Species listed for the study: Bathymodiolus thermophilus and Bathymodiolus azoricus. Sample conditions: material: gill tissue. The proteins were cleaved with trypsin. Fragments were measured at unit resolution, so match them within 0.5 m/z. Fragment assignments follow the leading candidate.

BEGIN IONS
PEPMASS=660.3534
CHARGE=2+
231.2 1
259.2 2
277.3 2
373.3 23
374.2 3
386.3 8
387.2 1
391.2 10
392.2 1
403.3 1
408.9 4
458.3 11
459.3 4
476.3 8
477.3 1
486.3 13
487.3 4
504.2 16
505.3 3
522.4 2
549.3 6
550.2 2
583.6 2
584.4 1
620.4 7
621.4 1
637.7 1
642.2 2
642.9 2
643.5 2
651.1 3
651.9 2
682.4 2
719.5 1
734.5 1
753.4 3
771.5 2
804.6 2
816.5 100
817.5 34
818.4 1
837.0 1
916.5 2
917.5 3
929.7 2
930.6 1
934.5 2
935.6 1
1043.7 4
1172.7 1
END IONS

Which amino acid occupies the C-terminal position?
Lysine [K].

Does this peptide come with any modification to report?
The answer is no.

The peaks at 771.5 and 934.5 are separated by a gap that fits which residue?
Difference 163.0, in line with tyrosine (Y) (residue mass 163.1).

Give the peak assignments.
373.3,b3-H2O+
386.3,y4+
387.2,y4+ isotope
391.2,b3+
392.2,b3+ isotope
408.9,y8++
476.3,a4+
486.3,b4-H2O+
504.2,b4+
505.3,b4+ isotope
549.3,y5+
550.2,y5+ isotope
620.4,y6+
621.4,y6+ isotope
753.4,b7-H2O+
771.5,b7+
816.5,y8+
817.5,y8+ isotope
917.5,b8-NH3+
929.7,y9+
930.6,y9+ isotope
934.5,b8+
935.6,b8+ isotope
1043.7,y10+

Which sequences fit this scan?
EFNLPVAYPAAK, probability 99%

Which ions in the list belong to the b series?
b3, b4, b7 and b8.